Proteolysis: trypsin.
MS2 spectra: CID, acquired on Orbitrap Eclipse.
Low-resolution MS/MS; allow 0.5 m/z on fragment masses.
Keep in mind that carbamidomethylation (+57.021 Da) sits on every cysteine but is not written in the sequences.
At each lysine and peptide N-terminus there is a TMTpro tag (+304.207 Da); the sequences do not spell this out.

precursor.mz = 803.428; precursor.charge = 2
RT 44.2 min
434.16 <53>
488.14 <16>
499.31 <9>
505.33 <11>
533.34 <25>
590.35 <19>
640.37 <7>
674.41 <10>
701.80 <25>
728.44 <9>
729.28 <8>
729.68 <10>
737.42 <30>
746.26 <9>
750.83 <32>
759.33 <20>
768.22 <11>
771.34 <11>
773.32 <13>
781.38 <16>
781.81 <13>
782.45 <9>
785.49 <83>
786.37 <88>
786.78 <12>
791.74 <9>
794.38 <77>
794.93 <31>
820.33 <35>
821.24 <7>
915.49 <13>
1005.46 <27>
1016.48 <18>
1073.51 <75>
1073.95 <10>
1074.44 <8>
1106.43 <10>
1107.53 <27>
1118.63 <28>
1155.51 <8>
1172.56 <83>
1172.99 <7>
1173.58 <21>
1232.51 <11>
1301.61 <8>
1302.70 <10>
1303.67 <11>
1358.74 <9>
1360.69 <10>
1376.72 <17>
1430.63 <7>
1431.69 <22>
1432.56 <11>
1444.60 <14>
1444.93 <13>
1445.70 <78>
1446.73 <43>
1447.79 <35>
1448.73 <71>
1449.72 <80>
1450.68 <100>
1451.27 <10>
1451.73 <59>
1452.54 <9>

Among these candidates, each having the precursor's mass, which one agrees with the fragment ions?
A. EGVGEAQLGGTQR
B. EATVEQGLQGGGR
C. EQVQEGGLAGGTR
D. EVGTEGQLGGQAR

Final answer: D, EVGTEGQLGGQAR. b and y ions that find a matching peak: 7 for A, 4 for B, 3 for C and 16 for D.

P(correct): 0.99
Fragment annotation: b1 (434.16) | y5 (488.14) | a2 (505.33) | b2 (533.34) | b3 (590.35) | y8 (786.37) | precursor-H2O^2 (794.38) | b5 (820.33) | b5 iso1 (821.24) | y9 (915.49) | b7 (1005.46) | y10 (1016.48) | y11 (1073.51) | b8 (1118.63) | y12-NH3 (1155.51) | y12 (1172.56) | b10 (1232.51) | b11 (1360.69) | b12 (1431.69) | b12 iso1 (1432.56)